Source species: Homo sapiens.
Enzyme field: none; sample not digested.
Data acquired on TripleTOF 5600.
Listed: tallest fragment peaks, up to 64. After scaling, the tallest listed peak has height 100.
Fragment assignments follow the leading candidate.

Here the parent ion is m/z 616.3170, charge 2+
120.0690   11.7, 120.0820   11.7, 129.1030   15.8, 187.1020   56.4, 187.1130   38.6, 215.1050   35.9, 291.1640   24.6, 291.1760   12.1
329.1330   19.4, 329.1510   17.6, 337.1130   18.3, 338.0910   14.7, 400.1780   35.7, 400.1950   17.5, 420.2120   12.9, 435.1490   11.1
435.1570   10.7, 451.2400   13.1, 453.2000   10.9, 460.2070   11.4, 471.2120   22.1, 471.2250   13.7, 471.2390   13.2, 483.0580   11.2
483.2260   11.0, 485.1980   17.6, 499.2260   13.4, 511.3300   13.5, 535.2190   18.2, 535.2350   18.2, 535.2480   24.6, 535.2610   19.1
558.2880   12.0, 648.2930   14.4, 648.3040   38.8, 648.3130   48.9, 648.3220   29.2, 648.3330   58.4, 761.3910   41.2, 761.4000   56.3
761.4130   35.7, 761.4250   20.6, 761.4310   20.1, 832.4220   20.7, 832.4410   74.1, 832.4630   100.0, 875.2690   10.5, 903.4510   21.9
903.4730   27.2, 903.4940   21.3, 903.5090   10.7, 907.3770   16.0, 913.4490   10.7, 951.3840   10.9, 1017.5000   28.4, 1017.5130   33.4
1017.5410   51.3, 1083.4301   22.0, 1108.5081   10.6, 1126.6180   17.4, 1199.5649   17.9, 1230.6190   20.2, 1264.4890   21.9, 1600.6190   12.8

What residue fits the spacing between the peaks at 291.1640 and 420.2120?
Taking the difference yields 129.0480, in agreement with glutamate (E), residue mass 129.0426.

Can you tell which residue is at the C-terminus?
Lysine (K).

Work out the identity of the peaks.
291.1640	y3
420.2120	y4
535.2350	y5
648.3220	y6
761.4000	y7
832.4410	y8
903.4730	y9
1017.5130	y10
215.1050	b2
329.1510	b3
400.1780	b4
471.2250	b5
129.1030	y1-H2O
453.2000	b5-H2O
187.1130	a2
471.2390	internal ILDE

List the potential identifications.
DVNAAILDESGK (prob. 99%)

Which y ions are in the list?
y3, y4, y5, y6, y7, y8, y9 and y10.

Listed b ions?
b2, b3, b4 and b5.

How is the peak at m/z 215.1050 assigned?
The peak at m/z 215.1050 is the ion b2, which here means the first 2 residues (DV), charge 1+.